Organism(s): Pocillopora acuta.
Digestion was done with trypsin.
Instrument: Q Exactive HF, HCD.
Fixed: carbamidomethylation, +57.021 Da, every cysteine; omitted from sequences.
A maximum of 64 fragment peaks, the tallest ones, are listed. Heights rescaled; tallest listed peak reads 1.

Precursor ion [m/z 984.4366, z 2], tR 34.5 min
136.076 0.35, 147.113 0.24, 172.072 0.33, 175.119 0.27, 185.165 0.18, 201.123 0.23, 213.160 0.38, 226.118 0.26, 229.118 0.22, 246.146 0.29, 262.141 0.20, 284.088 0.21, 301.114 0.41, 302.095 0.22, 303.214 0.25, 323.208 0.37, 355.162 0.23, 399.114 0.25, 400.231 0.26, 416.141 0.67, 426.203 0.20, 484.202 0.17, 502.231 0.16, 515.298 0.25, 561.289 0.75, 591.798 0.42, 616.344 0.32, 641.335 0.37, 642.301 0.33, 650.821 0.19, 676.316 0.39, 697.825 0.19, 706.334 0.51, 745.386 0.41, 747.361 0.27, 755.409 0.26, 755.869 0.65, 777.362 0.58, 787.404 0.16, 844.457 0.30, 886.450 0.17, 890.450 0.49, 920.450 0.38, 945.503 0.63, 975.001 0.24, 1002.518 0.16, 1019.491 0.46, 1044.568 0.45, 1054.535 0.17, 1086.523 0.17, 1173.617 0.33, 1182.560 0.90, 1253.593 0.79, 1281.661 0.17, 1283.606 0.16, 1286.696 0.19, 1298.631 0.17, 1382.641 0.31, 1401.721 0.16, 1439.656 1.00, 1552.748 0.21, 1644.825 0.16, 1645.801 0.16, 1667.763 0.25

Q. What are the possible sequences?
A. NGEDLGEAYELTDGLEDK [near certain]

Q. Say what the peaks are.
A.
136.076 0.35 imm(Y), 147.113 0.24 y1+, 172.072 0.33 b2+, 175.119 0.27 ?, 185.165 0.18 ?, 201.123 0.23 internal DL-CO, 213.160 0.38 ?, 226.118 0.26 ?, 229.118 0.22 internal DL, 246.146 0.29 ?, 262.141 0.20 y2+, 284.088 0.21 b3-NH3+, 301.114 0.41 b3+, 302.095 0.22 ?, 303.214 0.25 ?, 323.208 0.37 ?, 355.162 0.23 ?, 399.114 0.25 b4-NH3+, 400.231 0.26 ?, 416.141 0.67 b4+, 426.203 0.20 ?, 484.202 0.17 ?, 502.231 0.16 ?, 515.298 0.25 ?, 561.289 0.75 y5+, 591.798 0.42 ?, 616.344 0.32 ?, 641.335 0.37 ?, 642.301 0.33 ?, 650.821 0.19 ?, 676.316 0.39 y6+, 697.825 0.19 ?, 706.334 0.51 ?, 745.386 0.41 ?, 747.361 0.27 ?, 755.409 0.26 ?, 755.869 0.65 ?, 777.362 0.58 y7+, 787.404 0.16 ?, 844.457 0.30 ?, 886.450 0.17 ?, 890.450 0.49 y8+, 920.450 0.38 ?, 945.503 0.63 ?, 975.001 0.24 ?, 1002.518 0.16 ?, 1019.491 0.46 y9+, 1044.568 0.45 ?, 1054.535 0.17 ?, 1086.523 0.17 ?, 1173.617 0.33 ?, 1182.560 0.90 y10+, 1253.593 0.79 y11+, 1281.661 0.17 ?, 1283.606 0.16 ?, 1286.696 0.19 ?, 1298.631 0.17 ?, 1382.641 0.31 y12+, 1401.721 0.16 ?, 1439.656 1.00 y13+, 1552.748 0.21 y14+, 1644.825 0.16 ?, 1645.801 0.16 ?, 1667.763 0.25 y15+

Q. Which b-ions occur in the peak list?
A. b2, b3 and b4.

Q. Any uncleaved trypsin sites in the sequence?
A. Missed sites: 0.

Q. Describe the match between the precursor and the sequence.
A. The m/z calculates to 984.4395, so the error is -2.9 ppm.